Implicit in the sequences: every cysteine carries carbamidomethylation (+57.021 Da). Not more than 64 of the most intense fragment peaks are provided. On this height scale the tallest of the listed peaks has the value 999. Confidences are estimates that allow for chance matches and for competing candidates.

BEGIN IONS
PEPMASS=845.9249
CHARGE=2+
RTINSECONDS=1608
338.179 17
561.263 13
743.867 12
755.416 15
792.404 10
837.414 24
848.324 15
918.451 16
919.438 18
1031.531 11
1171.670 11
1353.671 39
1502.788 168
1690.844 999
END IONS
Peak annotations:
1690.844 → p
1502.788 → y12
1353.671 → b12
837.414 → p-NH3(2+)
338.179 → y2
918.451 → y7
755.416 → b7-H2O
561.263 → b5
1031.531 → y8
Match: STPQFVIHNTLDYR
Estimated confidence: 90%
Other possibilities: -
Elemental formula: C76H115N21O23
Calculated mass: 1689.8475 Da
Mass error: -7.2 ppm
Backbone bonds with an ion: 5 of 13
Organism: Periconia digitata
Specificity: one end was not made by the enzyme
Order not shown by the fragments: S1-T2, P3-F5, H8-D12, Y13-R14

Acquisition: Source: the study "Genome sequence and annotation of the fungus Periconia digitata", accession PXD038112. Organism of origin: Periconia digitata. Sample details: strain: Y3 (CNCM I-4278); material: mycelium. Proteins were digested with trypsin. The mass spectrometer used for acquisition was timsTOF Pro.